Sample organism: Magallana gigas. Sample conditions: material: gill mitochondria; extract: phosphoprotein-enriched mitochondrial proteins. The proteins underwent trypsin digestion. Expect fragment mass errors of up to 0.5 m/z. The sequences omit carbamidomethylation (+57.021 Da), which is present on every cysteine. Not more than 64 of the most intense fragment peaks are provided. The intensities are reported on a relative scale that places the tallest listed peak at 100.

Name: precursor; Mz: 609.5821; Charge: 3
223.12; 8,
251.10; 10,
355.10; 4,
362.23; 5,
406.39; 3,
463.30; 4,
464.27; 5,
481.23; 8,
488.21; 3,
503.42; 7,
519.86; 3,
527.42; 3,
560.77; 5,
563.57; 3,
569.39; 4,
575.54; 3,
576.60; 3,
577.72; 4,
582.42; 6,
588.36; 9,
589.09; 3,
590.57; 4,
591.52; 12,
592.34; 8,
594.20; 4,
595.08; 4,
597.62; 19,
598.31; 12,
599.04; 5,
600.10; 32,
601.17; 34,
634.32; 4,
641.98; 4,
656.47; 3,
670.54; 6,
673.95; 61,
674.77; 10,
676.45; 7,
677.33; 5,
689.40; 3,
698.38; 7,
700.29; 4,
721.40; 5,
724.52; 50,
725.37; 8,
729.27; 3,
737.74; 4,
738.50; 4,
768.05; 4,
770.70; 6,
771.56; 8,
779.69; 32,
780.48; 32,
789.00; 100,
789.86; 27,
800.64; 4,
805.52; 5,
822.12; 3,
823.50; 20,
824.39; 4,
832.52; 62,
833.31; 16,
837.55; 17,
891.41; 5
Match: YSETPEDHM(ox)ECVWK (prob. 0.99)
Molecular formula: C78H111N19O28S2; Calculated monoisotopic mass: 1825.7287 Da; Precursor mass error: -2.3 ppm; Intensity explained: 44%; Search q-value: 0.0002; Neutral mass: 1825.724 Da; Residues the ladder does not order: P5-E6, H8-M9, E10-C11, V12-K14
Identified fragments: y12++ (789.00) | y13++ (832.52) | y10++ (673.95) | y11++ (724.52) | y13-H2O++ (823.50) | b2+ (251.10) | b4+ (481.23) | a2+ (223.12) | b11++ (698.38) | y7++ (503.42) | y8++ (560.77) | y5+ (721.40)